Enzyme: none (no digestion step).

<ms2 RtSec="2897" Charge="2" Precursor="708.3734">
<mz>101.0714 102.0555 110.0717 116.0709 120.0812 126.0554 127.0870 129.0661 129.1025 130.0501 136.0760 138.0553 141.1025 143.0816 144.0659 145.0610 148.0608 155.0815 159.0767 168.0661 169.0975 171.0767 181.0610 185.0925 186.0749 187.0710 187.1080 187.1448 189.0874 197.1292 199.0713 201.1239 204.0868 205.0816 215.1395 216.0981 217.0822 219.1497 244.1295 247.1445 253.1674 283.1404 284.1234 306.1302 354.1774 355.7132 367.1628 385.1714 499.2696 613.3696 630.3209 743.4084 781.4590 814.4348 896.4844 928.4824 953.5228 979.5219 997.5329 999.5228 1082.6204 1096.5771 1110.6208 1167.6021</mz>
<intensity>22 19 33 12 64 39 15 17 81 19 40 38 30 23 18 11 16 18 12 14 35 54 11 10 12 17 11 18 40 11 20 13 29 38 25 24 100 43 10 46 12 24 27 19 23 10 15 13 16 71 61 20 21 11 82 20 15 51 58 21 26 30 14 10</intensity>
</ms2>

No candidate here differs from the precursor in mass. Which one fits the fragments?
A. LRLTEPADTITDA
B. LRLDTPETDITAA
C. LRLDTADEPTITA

Answer A: LRLTEPADTITDA. Matches (b and y ions) = 9 for A, 0 for B and 0 for C.

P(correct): 99%
Peak annotations: 205.0816: y2+ | 306.1302: y3+ | 613.3696: b5+ | 355.7132: b6++ | 781.4590: b7+ | 896.4844: b8+ | 997.5329: b9+ | 499.2696: b9++ | 1110.6208: b10+ | 187.0710: y2-H2O+ | 253.1674: b2-NH3+ | 979.5219: b9-H2O+ | 1082.6204: a10+ | 284.1234: int. PAD | 385.1714: int. PADT | 102.0555: imm. E